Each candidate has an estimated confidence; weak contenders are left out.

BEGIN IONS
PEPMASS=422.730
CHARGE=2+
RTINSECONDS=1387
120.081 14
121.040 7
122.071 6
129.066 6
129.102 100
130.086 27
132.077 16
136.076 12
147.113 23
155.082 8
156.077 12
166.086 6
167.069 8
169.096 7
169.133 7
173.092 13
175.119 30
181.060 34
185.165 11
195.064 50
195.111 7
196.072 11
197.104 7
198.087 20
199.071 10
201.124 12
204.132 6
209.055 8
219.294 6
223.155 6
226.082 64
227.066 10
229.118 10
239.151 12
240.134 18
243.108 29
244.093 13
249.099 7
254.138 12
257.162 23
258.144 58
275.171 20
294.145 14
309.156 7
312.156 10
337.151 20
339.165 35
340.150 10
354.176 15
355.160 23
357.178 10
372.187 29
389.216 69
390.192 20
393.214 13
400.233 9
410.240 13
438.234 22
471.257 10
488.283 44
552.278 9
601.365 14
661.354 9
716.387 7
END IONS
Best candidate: QDLVNQK, probability 99%
Formula: C35H61N11O13 | Monoisotopic mass: 843.4450 Da | Matched intensity: 55% | Cleavages seen: 6 of 6 | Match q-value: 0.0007
Identified fragments: 129.102 = y1-18, 130.086 = y1-17, 147.113 = y1, 201.124 = internal DL-28, 226.082 = b2-18, 227.066 = b2-17, 229.118 = internal DL, 243.108 = internal NQ, 244.093 = b2, 257.162 = y2-18, 258.144 = y2-17, 275.171 = y2, 339.165 = b3-18, 340.150 = b3-17, 357.178 = b3, 372.187 = y3-17, 389.216 = y3, 438.234 = b4-18, 471.257 = y4-17, 488.283 = y4, 552.278 = b5-18, 601.365 = y5, 716.387 = y6

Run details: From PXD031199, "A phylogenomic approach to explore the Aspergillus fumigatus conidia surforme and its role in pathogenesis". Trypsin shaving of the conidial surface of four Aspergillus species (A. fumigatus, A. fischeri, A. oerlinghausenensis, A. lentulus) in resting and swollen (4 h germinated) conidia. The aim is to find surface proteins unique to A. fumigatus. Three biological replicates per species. The sample: material: conidial surface peptides (trypsin shaving); medium: potato dextrose agar. The protease here was trypsin. Measurements were performed with Q Exactive HF as the instrument.